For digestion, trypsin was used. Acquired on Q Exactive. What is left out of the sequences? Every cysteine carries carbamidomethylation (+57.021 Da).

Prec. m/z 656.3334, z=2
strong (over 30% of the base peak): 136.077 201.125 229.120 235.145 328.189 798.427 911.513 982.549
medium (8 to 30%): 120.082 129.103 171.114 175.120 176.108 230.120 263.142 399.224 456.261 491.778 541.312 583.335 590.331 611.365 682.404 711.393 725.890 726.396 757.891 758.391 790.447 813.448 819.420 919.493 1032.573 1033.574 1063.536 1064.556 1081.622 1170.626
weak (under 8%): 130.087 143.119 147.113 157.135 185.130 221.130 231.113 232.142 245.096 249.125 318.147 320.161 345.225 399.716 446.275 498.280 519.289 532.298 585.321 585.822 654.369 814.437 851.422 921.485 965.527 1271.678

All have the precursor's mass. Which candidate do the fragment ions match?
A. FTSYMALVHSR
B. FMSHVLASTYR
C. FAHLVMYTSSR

Choice A, FTSYMALVHSR. Matching the b and y ions to the spectrum gives 7 for A, 1 for B and 1 for C.

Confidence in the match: firm
Assigned peaks:
ion	m/z
y1	175.120
y4	498.280
y5	611.365
y6	682.404
y7	813.448
y9	1063.536
b2	249.125
b2-H2O	231.113
b3-H2O	318.147
a2	221.130
imm(F)	120.082
imm(Y)	136.077